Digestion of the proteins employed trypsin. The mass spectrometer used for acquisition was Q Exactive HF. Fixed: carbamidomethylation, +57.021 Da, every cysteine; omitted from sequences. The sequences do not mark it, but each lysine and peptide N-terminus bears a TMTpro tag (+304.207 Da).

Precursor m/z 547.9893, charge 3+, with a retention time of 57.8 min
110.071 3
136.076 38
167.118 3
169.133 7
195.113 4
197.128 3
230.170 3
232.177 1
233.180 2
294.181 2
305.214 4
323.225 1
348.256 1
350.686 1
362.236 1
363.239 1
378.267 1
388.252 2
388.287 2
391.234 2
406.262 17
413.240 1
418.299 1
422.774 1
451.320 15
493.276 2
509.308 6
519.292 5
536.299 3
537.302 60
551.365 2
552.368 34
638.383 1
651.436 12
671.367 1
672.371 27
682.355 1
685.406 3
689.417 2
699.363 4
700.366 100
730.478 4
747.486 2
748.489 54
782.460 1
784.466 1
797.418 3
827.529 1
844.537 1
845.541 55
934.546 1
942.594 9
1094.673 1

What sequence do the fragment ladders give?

The precursor at m/z 547.9893, charge 3+, has a neutral mass of 1640.946 Da.

The y ladder begins at 19.018 (water plus a proton) and is read from the C-terminus:
y1 451.320: +432.302 = K(+304.21)
y2 552.368: +101.048 = T
y3 651.436: +99.068 = V
y4 748.489: +97.053 = P
y5 845.541: +97.052 = P
y6 942.594: +97.053 = P
Subtracting the last y ion from MH+: 699.36 = a gap (residues unknown)

From the N-terminus, the b series, with one proton (1.007) as its origin:
b1 406.262: +405.255 = T with the terminal +304.21
b2 537.302: +131.040 = M
b3 700.366: +163.064 = Y
b4 797.418: +97.052 = P

The peptide comes out as TMYPPPVTK, calculated mass 1640.946 Da.

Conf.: 99%
Fragment annotation:
Y immonium 136.076
int PP-CO 167.118
int PV-CO 169.133
int PP 195.113
int PV 197.128
int PPV 294.181
intact tag 305.214
a1 378.267
int PPPV 391.234
b1 406.262
y1 451.320
a2 509.308
b2-H2O 519.292
b2 537.302
y2 552.368
y3 651.436
a3 672.371
b3-H2O 682.355
b3 700.366
y4-H2O 730.478
y4 748.489
b4 797.418
y5-H2O 827.529
y5 845.541
y6 942.594